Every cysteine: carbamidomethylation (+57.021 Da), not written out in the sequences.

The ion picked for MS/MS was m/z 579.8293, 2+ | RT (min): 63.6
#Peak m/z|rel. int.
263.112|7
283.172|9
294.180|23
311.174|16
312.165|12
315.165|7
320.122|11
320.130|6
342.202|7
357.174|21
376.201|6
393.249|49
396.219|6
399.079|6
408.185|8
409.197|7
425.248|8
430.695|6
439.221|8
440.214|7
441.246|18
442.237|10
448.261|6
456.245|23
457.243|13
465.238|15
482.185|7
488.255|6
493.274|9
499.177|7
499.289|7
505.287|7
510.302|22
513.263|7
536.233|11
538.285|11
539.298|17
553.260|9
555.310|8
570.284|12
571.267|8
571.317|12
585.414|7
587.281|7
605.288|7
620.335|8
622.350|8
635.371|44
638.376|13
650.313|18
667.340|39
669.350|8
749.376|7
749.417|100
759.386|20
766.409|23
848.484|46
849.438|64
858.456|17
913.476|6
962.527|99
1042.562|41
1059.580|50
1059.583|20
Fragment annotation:
749.417: y(6)
962.527: y(8)
393.249: y(3)
848.484: y(7)
635.371: y(5)
1042.562: y(9)-NH3
667.340: int. PNVNLE
766.409: b(7)
294.180: y(2)
456.245: int. VNLE
357.174: int. NLE
1059.583: y(9)
441.246: int. NVNL
311.174: b(3)
571.317: precursor-NH3++
283.172: a(3)
620.335: b(6)-NH3
342.202: int. LEV
749.376: b(7)-NH3
Candidates, best first: {"VPNVNLEVFK": "near certain"}
Modifications: none
Elemental formula: C54H87N13O15
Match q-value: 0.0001
Residues the ladder does not order: L6-E7, F9-K10

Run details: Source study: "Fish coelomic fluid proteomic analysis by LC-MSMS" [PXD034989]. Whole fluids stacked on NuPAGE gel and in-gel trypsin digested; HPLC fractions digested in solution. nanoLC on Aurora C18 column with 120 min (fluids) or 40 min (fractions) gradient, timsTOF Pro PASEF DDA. Peptides were generated by digestion with trypsin. Spectra were acquired on timsTOF Pro.